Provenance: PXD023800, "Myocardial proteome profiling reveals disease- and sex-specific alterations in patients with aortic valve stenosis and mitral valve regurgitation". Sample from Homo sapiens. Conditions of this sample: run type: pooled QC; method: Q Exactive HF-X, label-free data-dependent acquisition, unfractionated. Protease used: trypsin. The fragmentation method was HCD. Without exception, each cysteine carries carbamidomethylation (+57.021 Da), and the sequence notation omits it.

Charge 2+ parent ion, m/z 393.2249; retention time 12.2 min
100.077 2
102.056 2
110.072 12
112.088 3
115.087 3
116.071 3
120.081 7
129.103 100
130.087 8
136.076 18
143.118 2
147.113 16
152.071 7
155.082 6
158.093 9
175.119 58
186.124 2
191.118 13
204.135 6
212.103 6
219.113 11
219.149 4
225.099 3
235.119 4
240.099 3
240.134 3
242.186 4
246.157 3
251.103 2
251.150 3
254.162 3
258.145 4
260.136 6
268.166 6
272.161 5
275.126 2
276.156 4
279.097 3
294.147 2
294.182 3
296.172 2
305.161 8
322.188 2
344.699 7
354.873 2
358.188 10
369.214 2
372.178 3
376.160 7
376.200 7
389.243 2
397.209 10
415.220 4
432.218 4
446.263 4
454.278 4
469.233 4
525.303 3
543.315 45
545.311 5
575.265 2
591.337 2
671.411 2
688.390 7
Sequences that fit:
#1 PPHHIGK, probability 0.90
Modifications: none
Molecular formula: C36H56N12O8
Bond coverage: 6 of 6
Protein match: NADH dehydrogenase [ubiquinone] iron-sulfur protein 5 (NDUFS5, O43920)
Taxon: Homo sapiens
Specificity: one end was not made by the enzyme
Residues whose order the peaks leave open: none
Peak assignments: 129.10 y1-H2O, 147.11 y1, 110.07 H immonium, 130.09 y1-NH3, 688.39 y6, 344.70 y6^2+, 204.14 y2, 454.28 y4, 469.23 b4, 235.12 b4^2+, 591.34 y5, 186.12 y2-H2O, 296.17 y5^2+